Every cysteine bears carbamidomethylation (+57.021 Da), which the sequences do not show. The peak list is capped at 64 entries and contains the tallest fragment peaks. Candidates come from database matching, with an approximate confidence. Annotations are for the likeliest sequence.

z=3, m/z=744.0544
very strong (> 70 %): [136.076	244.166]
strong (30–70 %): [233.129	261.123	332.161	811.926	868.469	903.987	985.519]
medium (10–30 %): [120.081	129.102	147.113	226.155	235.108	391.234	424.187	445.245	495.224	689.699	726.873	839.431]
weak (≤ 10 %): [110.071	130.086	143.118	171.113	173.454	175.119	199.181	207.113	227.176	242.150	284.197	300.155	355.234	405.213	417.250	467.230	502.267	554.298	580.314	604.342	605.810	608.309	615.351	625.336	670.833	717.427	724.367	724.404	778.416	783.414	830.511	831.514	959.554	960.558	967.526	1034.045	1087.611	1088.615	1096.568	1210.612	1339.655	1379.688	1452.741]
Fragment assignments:
y1 +K 147.11
y2 +P 244.17
y3 +F 391.23
y4 +Y 554.30
y5 +A 625.34
y6 +V 724.40
y7 +D 839.43
y8 +K 967.53
y9 +E 1096.57
y10 +N 1210.61
y10^2 605.81
y11 +E 1339.66
y12 +L 1452.74
y12^2 726.87
y13^2 +L 783.41
y14^2 +G 811.93
y15^2 +I 868.47
y16^2 +A 903.99
y17^2 +Y 985.52
y18^2 +P 1034.05
y18^3 689.70
b2 +YP 261.12
b3 +Y 424.19
b4 +A 495.22
b5 +I 608.31
b7 +GL 778.42
y1-18 129.10
y1-17 130.09
y2-18 226.16
a2 233.13
a4 467.23
a5 580.31
int IG-28 143.12
int IG 171.11
int LL-28 199.18
int YA-28 207.11
int LL 227.18
int YA 235.11
int AIG 242.15
int IGL 284.20
int PYA 332.16
int AIGL 355.23
int YAIG 405.21
int PYAI 445.25
int PYAIG 502.27
int PYAIGL 615.35
immonium F 120.08
immonium Y 136.08
Match: YPYAIGLLENEKDVAYFPK
Conf.: confident
Mods: none | Elemental formula: C107H156N22O30 | Mass error: +2.5 ppm | Matched intensity: 90% | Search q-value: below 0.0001 | Protein's organism: Sulfurospirillum multivorans | Measured neutral mass: 2229.141 Da

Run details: Species listed for the study: Sulfurospirillum multivorans and Sulfurospirillum cavolei NBRC 109482. Sample conditions: material: cells; extract: crude extract, short SDS gel cleanup. The peptides come from proteins digested with trypsin. Which instrument and fragmentation? Orbitrap Fusion and HCD.